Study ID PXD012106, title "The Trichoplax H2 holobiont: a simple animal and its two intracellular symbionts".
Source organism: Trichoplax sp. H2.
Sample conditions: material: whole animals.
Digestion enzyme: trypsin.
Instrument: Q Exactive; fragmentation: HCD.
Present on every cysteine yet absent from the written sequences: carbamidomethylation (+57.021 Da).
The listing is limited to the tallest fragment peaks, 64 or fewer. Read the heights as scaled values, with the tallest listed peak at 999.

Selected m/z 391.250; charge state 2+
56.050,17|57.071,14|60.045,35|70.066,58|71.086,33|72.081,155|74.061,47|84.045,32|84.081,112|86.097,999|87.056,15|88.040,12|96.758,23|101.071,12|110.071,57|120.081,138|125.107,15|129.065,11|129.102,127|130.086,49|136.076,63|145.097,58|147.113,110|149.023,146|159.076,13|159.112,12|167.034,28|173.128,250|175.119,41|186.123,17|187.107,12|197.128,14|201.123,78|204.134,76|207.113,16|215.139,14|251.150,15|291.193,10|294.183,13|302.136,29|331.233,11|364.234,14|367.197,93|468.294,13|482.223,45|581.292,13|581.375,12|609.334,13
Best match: SLIHLAK (probable)
Calculated monoisotopic mass: 780.4858 Da; Cleavages seen: 4 of 6; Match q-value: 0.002; Protein: Enoyl reductase (ER) domain-containing protein (TRIADDRAFT_38130, B3S5J1); Location: 255-261; Residues whose order the peaks leave open: S1-L2, L5-A6
Peak annotations:
56.050,17 (?)|57.071,14 (?)|60.045,35 (a1)|70.066,58 (?)|71.086,33 (?)|72.081,155 (?)|74.061,47 (?)|84.045,32 (?)|84.081,112 (immonium K-NH3)|86.097,999 (immonium L/I)|87.056,15 (?)|88.040,12 (?)|96.758,23 (?)|101.071,12 (?)|110.071,57 (immonium H)|120.081,138 (?)|125.107,15 (?)|129.065,11 (?)|129.102,127 (y1-H2O)|130.086,49 (y1-NH3)|136.076,63 (?)|145.097,58 (?)|147.113,110 (y1)|149.023,146 (?)|159.076,13 (?)|159.112,12 (?)|167.034,28 (?)|173.128,250 (a2)|175.119,41 (?)|186.123,17 (?)|187.107,12 (?)|197.128,14 (?)|201.123,78 (b2)|204.134,76 (?)|207.113,16 (?)|215.139,14 (?)|251.150,15 (IH internal)|291.193,10 (y5²⁺)|294.183,13 (?)|302.136,29 (?)|331.233,11 (y3)|364.234,14 (LIH internal)|367.197,93 (?)|468.294,13 (y4)|482.223,45 (?)|581.292,13 (?)|581.375,12 (y5)|609.334,13 (?)